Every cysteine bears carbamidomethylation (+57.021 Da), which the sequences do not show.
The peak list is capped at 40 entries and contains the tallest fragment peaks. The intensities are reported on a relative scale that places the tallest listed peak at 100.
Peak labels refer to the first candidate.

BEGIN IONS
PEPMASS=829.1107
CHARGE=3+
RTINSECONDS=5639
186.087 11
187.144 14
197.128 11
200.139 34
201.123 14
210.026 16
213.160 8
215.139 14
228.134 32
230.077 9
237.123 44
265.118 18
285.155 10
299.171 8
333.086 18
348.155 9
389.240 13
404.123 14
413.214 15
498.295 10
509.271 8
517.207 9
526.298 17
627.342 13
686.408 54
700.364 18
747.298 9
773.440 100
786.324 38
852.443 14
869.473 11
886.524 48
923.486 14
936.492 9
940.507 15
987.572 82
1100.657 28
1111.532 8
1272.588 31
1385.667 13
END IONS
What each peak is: 389.240 -> y3, 686.408 -> y6, 773.440 -> y7, 886.524 -> y8, 987.572 -> y9, 1100.657 -> y10, 228.134 -> b2, 285.155 -> b3, 413.214 -> b4, 526.298 -> b5, 627.342 -> b6, 869.473 -> b8, 940.507 -> b9, 1272.588 -> b12, 1385.667 -> b13, 509.271 -> b5-NH3, 852.443 -> b8-NH3, 923.486 -> b9-NH3, 200.139 -> a2, 186.087 -> internal GQ, 187.144 -> internal IT-CO, 197.128 -> internal IT-H2O, 201.123 -> internal IS, 215.139 -> internal IT, 299.171 -> internal LGQ, 333.086 -> internal GCD, 404.123 -> internal AGCD
Leading candidate: NLGQITELAGCDLLTISPSLLEK [0.99]
Molecular formula: C108H185N27O37S
Calculated monoisotopic mass: 2484.3145 Da
Explained intensity: 76%
Bond coverage: 14 of 22
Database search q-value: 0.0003
From protein: Transaldolase (PLOB_00024972, A0ABN8MVQ3)
Protein positions: 230-252
Organism: Porites lobata

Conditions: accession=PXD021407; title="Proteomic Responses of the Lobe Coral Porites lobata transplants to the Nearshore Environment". Derived from Porites lobata. Reciprocal transplant experiment with lobe coral colonies from a polluted nearshore site and a less polluted offshore site, testing whether the populations are locally adapted. Fragments of three colonies per population were back- or cross-transplanted for 30 days (4 origin-by-site treatments) and the coral host proteome was compared. Experimental condition: material: coral fragment; extract: host S9 post-mitochondrial protein fraction, tryptic digest. Digestion of the proteins employed trypsin. Fragment spectra were generated by HCD and measured on Q Exactive.